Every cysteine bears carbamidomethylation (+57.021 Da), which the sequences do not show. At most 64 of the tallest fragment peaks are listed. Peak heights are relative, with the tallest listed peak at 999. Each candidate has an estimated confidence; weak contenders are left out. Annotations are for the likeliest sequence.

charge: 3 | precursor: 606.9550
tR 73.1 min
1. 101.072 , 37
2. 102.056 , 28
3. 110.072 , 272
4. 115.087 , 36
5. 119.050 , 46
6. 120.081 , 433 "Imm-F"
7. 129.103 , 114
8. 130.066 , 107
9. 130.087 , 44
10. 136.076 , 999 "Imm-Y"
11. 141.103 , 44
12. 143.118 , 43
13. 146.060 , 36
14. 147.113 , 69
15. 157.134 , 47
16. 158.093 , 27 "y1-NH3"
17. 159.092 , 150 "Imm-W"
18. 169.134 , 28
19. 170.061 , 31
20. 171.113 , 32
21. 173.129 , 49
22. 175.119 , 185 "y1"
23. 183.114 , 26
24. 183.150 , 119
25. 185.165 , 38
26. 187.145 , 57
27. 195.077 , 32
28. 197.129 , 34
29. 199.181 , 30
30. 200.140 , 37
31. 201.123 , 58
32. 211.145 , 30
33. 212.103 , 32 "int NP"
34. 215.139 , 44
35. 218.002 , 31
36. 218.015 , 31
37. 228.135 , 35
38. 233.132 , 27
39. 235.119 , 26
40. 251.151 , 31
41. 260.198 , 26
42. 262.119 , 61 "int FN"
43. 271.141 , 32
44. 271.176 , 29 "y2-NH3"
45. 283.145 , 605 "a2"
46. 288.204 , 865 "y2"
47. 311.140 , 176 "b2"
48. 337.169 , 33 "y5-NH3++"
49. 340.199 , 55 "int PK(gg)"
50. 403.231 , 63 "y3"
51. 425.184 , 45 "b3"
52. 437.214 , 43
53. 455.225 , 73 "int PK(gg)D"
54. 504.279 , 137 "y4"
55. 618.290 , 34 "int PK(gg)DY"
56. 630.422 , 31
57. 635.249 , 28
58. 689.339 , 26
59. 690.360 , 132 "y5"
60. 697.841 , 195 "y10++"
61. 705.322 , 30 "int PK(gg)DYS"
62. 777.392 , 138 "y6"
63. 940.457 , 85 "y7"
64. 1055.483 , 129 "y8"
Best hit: YFNPK(gg)DYSWTDIR
ID confidence: 99%
Modified residues: a diglycine remnant of ubiquitin on K5
Calculated mass: 1817.8373 Da
Matched intensity: 71%
Backbone bonds with an ion: 10 of 12
Neutral mass: 1817.843 Da
Stretches of unproven order: Y1-F2, P4-K5

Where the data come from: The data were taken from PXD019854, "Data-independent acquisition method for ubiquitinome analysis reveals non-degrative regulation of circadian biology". Sample organism: Homo sapiens. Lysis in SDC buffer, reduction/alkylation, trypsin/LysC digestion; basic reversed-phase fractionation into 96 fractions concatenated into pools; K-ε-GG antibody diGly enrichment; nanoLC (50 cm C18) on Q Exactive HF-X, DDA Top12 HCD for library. Conditions of this sample: strain: U2OS; material: cells; treatment: MG132 (proteasome inhibitor); dose: 10 µM; time: 4 h; medium: DMEM with 10% fetal bovine serum; extract: diGly (K-ε-GG) antibody enrichment; fraction: pool P1. The peptides result from digestion with trypsin. Ion dissociation was performed by HCD.